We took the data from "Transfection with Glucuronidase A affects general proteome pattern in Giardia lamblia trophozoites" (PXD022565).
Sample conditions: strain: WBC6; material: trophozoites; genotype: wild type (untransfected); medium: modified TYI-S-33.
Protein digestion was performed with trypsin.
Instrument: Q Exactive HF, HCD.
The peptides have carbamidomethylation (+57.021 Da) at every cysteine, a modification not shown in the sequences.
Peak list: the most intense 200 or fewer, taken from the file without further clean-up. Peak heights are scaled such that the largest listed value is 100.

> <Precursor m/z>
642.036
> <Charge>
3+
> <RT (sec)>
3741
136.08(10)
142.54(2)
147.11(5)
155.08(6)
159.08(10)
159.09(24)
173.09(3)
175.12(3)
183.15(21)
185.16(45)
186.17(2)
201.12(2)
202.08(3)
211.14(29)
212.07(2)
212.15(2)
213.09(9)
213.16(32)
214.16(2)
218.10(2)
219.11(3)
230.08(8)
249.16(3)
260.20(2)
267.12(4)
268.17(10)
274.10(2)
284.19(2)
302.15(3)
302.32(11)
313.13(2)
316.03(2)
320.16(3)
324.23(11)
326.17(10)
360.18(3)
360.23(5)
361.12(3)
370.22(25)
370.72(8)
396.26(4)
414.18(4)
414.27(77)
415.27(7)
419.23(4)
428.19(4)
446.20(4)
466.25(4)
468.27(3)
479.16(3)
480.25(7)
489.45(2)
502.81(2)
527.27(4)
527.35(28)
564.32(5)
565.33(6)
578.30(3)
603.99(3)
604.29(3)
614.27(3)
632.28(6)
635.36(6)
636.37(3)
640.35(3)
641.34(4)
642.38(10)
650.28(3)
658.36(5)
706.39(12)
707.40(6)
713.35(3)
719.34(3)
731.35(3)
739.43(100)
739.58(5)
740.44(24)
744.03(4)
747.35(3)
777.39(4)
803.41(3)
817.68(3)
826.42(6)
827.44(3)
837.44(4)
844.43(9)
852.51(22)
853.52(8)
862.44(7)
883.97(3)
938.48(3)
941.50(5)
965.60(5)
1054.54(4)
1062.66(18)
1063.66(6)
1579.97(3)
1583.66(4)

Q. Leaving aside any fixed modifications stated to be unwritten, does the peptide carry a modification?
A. Modifications to report: none.

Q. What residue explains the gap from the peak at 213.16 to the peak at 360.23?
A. A difference of 147.07 is observed; it matches phenylalanine (F), residue mass 147.07.

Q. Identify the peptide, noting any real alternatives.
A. {"IVFATGSWPIIPDIPGIK": "99%"}

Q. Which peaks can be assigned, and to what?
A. y7 739.43 | y4 414.27 | a2 185.16 | b2 213.16 | int(PI) 211.14 | y5 527.35 | y7^2 370.22 | y7 13C 740.44 | imm. W 159.09 | y8 852.51 | int(PI-28) 183.15 | y10 1062.66 | int(PII) 324.23 | int(IPD) 326.17 | int(IPG) 268.17 | b8-18 844.43 | int(PD) 213.09 | y7^2 13C 370.72 | y8 13C 853.52 | int(PDIPG) 480.25 | y4 13C 415.27 | b8 862.44 | y10 13C 1063.66 | int(PG) 155.08 | b3 360.23 | y1 147.11 | y9 965.60 | b7-18 658.36 | int(VFAT) 419.23 | int(GSWP) 428.19 | int(FA) 219.11 | int(FAT) 320.16 | int(FAT-18) 302.15 | int(AT) 173.09 | a2 13C 186.17 | b2 13C 214.16 | int(PI) 13C 212.15 | y2 260.20
Further peaks fit a co-eluting peptide: SADNMYLTIKEEIDTMAANFRK (4+, m/z 641.07): b2 159.08 | b3 274.10 | y4 564.32 | y5 635.36 | y7 837.44 | y8 938.48